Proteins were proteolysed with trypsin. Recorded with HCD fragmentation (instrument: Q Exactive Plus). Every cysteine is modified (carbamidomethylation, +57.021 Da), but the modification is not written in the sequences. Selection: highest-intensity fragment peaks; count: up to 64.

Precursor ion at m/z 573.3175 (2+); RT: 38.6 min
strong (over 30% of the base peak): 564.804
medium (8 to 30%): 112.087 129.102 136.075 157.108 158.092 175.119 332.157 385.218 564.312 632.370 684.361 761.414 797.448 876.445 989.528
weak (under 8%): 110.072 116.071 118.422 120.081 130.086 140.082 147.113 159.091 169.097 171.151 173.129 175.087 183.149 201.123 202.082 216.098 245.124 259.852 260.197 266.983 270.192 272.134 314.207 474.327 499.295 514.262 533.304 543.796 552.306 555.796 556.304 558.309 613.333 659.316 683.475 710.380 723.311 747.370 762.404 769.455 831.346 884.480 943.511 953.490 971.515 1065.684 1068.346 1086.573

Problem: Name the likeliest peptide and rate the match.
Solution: RLDEVALSSR 99%

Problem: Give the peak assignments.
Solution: {"y1": 175.119, "y5": 533.304, "y6": 632.370, "y7": 761.414, "y8": 876.445, "y9": 989.528, "b2": 270.192, "b3": 385.218, "b4": 514.262, "b5": 613.333, "b6": 684.361, "b7": 797.448, "b8": 884.480, "b9": 971.515, "y1-H2O": 157.108, "y1-NH3": 158.092, "y2-NH3": 245.124, "y3-NH3": 332.157, "b9-H2O": 953.490, "a7": 769.455, "p-H2O^2": 564.312, "p-NH3^2": 564.804, "internal-LS-CO": 173.129, "internal-LS": 201.123, "imm. R-NH3": 112.087}

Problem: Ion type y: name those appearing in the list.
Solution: y1, y5, y6, y7, y8 and y9.

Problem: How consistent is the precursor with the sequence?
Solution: With a calculated m/z of 573.3173, the error comes to +0.4 ppm.